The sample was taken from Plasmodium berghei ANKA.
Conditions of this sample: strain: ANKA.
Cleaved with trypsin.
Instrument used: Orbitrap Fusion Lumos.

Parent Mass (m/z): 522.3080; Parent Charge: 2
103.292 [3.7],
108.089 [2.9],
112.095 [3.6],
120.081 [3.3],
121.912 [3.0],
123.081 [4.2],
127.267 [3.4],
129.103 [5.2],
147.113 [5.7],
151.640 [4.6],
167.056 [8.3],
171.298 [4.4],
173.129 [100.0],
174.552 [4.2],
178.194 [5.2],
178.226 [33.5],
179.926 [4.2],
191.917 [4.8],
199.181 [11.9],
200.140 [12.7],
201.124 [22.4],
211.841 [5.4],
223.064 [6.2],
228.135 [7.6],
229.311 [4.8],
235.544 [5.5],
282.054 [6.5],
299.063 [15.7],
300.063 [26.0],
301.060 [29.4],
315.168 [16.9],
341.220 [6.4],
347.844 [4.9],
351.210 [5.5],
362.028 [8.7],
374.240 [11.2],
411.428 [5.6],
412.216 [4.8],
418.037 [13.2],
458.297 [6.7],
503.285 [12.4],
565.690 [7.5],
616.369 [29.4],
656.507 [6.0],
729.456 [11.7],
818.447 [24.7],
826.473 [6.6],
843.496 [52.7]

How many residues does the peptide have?
9 residues in total.

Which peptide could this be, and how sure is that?
SINLIENLK [very strong]

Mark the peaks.
| m/z | ion |
|---|---|
| 147.113 | y1 +K |
| 374.240 | y3 +NL |
| 503.285 | y4 +E |
| 616.369 | y5 +I |
| 729.456 | y6 +L |
| 843.496 | y7 +N |
| 201.124 | b2 +SI |
| 315.168 | b3 +N |
| 129.103 | y1-H2O |
| 826.473 | y7-NH3 |
| 173.129 | a2 |
| 200.140 | internal IN-CO |
| 228.135 | internal IN |
| 341.220 | internal INL |

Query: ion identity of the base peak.
m/z 173.129 is identified as a2, representing the first 2 residues (SI), charge 1+, minus CO.

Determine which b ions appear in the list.
b2 and b3.

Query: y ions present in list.
y1, y3, y4, y5, y6 and y7.